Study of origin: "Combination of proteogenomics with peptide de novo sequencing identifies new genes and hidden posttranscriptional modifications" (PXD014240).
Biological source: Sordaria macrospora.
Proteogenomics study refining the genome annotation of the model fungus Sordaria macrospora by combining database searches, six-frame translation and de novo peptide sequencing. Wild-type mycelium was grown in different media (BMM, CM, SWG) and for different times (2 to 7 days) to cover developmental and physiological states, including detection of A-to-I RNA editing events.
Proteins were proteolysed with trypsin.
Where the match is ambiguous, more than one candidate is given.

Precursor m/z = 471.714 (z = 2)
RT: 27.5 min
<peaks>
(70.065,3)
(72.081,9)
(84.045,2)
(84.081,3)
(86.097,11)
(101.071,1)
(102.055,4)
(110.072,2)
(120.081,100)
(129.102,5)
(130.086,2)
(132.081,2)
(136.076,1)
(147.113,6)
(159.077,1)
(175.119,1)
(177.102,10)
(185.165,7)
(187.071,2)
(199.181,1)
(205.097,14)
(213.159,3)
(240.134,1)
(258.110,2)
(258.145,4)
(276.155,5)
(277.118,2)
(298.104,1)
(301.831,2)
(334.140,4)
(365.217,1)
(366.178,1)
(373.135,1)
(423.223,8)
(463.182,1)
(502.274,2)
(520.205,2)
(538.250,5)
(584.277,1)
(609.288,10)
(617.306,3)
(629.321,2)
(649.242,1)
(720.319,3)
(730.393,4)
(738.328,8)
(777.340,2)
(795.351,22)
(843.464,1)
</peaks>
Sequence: FGEFDAEK
Estimated confidence: near certain
Runners-up: n/a
PTMs: none
Elemental formula: C43H59N9O15
Calculated monoisotopic mass: 941.4131 Da
Matched intensity: 73%
Bonds covered: 5 of 7
Organism: Sordaria macrospora
Identified fragments:
ion	m/z
imm E-H2O	84.045
imm K-NH3	84.081
imm E	102.055
imm F	120.081
y1-H2O	129.102
y1-NH3	130.086
y1	147.113
internal GE-CO	159.077
a2	177.102
internal GE	187.071
b2	205.097
y2-H2O	258.145
y2	276.155
internal EF	277.118
b3	334.140
internal EFDA	463.182
y5	609.288
y6-H2O	720.319
y6	738.328
y7-H2O	777.340
y7	795.351